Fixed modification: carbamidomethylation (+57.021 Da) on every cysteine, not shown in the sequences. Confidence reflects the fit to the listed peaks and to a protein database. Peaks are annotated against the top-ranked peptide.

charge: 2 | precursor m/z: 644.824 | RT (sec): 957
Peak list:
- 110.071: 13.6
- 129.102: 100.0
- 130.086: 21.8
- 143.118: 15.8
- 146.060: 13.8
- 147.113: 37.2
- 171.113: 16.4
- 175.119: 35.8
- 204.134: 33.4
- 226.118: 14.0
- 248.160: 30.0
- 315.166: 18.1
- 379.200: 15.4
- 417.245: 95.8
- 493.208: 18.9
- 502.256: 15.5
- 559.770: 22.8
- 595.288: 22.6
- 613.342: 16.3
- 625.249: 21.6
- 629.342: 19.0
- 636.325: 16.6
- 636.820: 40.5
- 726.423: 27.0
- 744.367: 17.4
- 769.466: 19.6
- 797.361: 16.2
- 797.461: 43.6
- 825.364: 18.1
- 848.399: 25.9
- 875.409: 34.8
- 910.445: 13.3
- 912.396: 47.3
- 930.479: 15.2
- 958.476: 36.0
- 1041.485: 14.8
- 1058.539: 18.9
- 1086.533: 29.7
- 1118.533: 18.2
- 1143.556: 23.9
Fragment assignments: {"147.113": "y1 +K", "248.160": "y2 +T", "379.200": "y3 +M", "629.342": "y5 +HL", "744.367": "y6 +D", "875.409": "y7 +M", "502.256": "y8++ +K", "1118.533": "y9 +D", "559.770": "y9++", "595.288": "y10++ +A", "171.113": "b2 +VA", "797.361": "b7", "910.445": "b8 +L", "1041.485": "b9 +M", "129.102": "y1-H2O", "130.086": "y1-NH3", "143.118": "a2", "315.166": "int. ADK", "110.071": "H immonium"}
Peptide call: VADKMDHLMTK 99%
PTMs: none
Calculated monoisotopic mass: 1287.6315 Da
Matched intensity: 43%
Bond coverage: 10 of 10
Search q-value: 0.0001
Protein: FK506-binding protein 15 (FKBP15, Q5T1M5)
Observed mass: 1287.633 Da
Order taken from the database: none

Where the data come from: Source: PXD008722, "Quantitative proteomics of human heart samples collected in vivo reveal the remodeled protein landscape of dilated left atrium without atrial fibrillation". The sample analysed here came from Homo sapiens. Experimental condition: material: right atrium biopsy; clinical group: mitral valve regurgitation; fraction: 10. Digest: trypsin. Instrument and fragmentation method: Q Exactive, HCD.